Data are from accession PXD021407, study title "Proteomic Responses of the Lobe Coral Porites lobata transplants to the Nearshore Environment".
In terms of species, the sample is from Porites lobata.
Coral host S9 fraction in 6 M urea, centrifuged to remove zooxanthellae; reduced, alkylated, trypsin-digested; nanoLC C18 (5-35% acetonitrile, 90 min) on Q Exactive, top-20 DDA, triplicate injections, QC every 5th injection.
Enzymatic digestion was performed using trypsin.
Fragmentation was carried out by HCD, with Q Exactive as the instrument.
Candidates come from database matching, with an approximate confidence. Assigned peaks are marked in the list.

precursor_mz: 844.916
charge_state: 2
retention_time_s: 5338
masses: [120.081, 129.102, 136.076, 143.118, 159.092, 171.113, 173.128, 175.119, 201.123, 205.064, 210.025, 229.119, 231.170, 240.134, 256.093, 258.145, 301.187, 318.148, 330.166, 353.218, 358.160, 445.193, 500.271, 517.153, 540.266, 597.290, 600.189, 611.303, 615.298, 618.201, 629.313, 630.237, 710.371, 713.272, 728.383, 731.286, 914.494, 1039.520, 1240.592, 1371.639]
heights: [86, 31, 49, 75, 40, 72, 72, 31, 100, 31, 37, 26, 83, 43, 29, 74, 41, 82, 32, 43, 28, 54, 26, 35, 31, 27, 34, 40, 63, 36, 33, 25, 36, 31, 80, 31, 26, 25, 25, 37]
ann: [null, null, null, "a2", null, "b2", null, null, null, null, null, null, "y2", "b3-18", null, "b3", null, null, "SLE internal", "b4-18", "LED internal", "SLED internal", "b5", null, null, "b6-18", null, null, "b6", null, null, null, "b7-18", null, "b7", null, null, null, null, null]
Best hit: AVSLEDILNDDGDTVL - 90%
Theoretical neutral mass: 1687.8152 Da; Cleavages seen: 6 of 15; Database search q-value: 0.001; Protein match: Uncharacterized protein (PLOB_00049880, A0ABN8PZ89); Species: Porites lobata; Observed mass: 1687.817 Da; Stretches of unproven order: A1-V2, L4-E5, L8-T14, V15-L16